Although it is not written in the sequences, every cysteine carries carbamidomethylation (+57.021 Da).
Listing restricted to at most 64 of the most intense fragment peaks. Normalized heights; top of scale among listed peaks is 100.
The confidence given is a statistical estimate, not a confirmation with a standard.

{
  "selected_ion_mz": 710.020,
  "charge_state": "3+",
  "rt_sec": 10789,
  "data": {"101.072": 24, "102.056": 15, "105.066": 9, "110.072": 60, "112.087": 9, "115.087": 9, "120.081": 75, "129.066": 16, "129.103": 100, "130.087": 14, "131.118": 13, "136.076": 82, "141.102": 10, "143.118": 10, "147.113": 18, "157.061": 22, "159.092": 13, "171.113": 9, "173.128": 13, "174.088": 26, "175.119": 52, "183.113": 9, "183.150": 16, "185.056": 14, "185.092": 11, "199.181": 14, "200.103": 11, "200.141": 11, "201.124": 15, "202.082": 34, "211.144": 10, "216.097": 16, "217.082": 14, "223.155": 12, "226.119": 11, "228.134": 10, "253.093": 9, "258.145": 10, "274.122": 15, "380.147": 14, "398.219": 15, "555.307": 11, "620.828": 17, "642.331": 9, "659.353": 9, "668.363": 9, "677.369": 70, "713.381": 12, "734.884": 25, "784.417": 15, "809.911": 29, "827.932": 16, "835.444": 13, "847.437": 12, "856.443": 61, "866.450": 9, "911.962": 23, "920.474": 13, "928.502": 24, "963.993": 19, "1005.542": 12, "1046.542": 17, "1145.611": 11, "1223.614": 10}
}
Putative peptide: NSSQGSVDLSMGLSSFISRR (fairly high, 90%)
Formula: C87H146N28O32S
Matched intensity: 43%
Bonds covered: 9 of 19
Source protein: Forkhead box protein K1 (FOXK1, P85037)
Species: Homo sapiens
Precursor neutral mass: 2127.038 Da
Order not shown by the fragments: N1-S2, S10-R19
Ion assignments:
immonium Q 101.07
immonium R-NH3 112.09
immonium F 120.08
a2 174.09
y1 175.12
b2-NH3 185.06
b2 202.08
internal-GLS 258.15
y11^2 620.83
y12-H2O^2 668.36
y12^2 677.37
y13^2 734.88
y14^2 784.42
y15^2 827.93
y7-NH3 835.44
y16-H2O^2 847.44
y16^2 856.44
y17-NH3^2 911.96
y17^2 920.47
y18^2 963.99
y9-NH3 1005.54
y11-NH3 1223.61

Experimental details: The sample comes from Homo sapiens. Conditions of this sample: material: peripheral blood mononuclear cells; treatment: untreated control; extract: cytoplasmic proteins; method: LC-MS/MS, Q Exactive. Proteins were proteolysed with trypsin. The spectra were recorded with HCD fragmentation.